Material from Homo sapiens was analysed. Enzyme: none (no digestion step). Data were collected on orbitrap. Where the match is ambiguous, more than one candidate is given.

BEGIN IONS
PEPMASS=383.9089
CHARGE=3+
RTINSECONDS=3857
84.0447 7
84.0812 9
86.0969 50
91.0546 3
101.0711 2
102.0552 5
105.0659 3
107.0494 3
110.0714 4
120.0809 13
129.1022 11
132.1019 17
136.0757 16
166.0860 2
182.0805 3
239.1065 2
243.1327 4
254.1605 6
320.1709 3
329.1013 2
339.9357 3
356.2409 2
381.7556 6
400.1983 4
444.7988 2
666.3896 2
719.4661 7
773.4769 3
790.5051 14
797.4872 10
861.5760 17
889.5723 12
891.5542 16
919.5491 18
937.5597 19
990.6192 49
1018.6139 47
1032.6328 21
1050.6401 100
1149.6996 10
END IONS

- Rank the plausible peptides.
  VPRPLRAVEL
Match probability: 99%

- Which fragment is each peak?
  y9+: 1050.6401
imm L/I: 86.0969
a9+: 990.6192
b9+: 1018.6139
y9-H2O+: 1032.6328
a8+: 861.5760
y1+: 132.1019
b7+: 790.5051
b8+: 889.5723
y7+: 797.4872
b6+: 719.4661
imm E-H2O: 84.0447
int. PR: 254.1605
imm E: 102.0552
y2-H2O+: 243.1327
b7-NH3+: 773.4769
int. PLRAVE: 666.3896

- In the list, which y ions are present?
  y1, y7 and y9.

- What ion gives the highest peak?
  The signal at m/z 1050.6401 corresponds to y9+, namely the last 9 residues (PRPLRAVEL), charge 1+.

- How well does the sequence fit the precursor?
  The calculated m/z comes out at 383.9083, for an error of +1.6 ppm.